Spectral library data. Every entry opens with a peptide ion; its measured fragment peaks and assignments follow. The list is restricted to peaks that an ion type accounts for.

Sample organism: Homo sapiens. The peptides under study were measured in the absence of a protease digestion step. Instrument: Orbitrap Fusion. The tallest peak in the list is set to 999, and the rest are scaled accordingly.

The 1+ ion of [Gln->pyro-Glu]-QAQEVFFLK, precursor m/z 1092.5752
<pre>
#1 147.113/60 <y1>
#2 258.109/151 <internal QE>
#3 260.196/57 <y2>
#4 295.144/34 <internal FF>
#5 311.136/607 <b3>
#6 407.267/97 <y3>
#7 440.178/999 <b4>
#8 511.251/128 <a5>
#9 539.247/780 <b5>
#10 554.334/151 <y4>
#11 686.316/197 <b6>
</pre>
Confidence: 99%

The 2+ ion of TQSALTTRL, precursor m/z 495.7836
<pre>
#1 101.070/10 <Q immonium>
#2 212.103/22 <b2-H2O>
#3 213.087/20 <b2-NH3>
#4 230.114/127 <b2>
#5 271.177/26 <y2-NH3>
#6 272.160/15 <internal SAL>
#7 288.203/11 <y2>
#8 299.135/25 <b3-H2O>
#9 317.146/19 <b3>
#10 370.173/17 <b4-H2O>
#11 372.225/23 <y3-NH3>
#12 373.209/11 <internal SALT>
#13 389.251/39 <y3>
#14 436.255/37 <y8-H2O^2>
#15 472.291/15 <y4-H2O>
#16 473.272/15 <y4-NH3>
#17 490.299/189 <y4>
#18 603.383/172 <y5>
#19 674.421/209 <y6>
#20 743.446/43 <y7-H2O>
#21 761.452/999 <y7>
#22 872.489/123 <y8-NH3>
#23 889.514/18 <y8>
</pre>
Confidence: 99%

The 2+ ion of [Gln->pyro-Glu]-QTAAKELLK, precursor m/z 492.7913
<pre>
#1 101.071/73 <Q immonium>
#2 102.055/63 <E immonium>
#3 129.102/999 <y1-H2O>
#4 130.086/571 <y1-NH3>
#5 147.113/518 <y1>
#6 185.093/100 <a2>
#7 213.087/91 <b2>
#8 260.198/135 <y2>
#9 266.113/91 <b3-H2O>
#10 371.230/94 <internal KEL>
#11 484.315/125 <y4-H2O>
#12 502.325/129 <y4>
#13 594.289/200 <b6-H2O>
#14 612.303/451 <b6>
#15 630.420/105 <y5>
#16 701.459/140 <y6>
#17 725.385/423 <b7>
#18 772.497/138 <y7>
</pre>
Confidence: 99%